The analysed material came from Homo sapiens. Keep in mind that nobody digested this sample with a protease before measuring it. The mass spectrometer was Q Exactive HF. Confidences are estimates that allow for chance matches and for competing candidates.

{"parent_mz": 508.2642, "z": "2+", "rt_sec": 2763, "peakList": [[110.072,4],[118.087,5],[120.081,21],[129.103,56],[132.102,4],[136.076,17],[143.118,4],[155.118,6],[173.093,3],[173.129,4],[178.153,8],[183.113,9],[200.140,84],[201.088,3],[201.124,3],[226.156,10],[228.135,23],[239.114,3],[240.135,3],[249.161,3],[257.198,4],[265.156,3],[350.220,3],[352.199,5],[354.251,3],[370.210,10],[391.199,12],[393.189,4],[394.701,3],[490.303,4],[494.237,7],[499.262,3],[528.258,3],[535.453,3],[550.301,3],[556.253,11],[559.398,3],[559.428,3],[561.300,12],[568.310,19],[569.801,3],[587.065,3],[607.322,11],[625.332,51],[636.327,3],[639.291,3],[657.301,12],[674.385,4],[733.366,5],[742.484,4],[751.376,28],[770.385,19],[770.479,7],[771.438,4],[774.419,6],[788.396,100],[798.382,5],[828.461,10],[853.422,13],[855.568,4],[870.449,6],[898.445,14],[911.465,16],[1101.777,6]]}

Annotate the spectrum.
{"110.07": "H immonium", "132.10": "y(1)", "136.08": "Y immonium", "200.14": "a(2)", "228.14": "b(2)", "239.11": "internal-TH", "352.20": "y(3)-H2O", "370.21": "y(3)", "391.20": "b(3)", "393.19": "internal-GPTH", "394.70": "y(7)^2+", "499.26": "prec-H2O^2+", "550.30": "y(5)-H2O", "568.31": "y(5)", "607.32": "y(6)-H2O", "625.33": "y(6)", "770.39": "y(7)-H2O", "788.40": "y(7)"}

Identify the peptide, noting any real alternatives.
1) NLYGPTHTL (near certain)

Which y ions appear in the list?
y1, y3, y5, y6 and y7.

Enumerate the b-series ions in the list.
b2 and b3.

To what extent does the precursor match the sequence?
Calculated m/z: 508.2640; error: +0.4 ppm.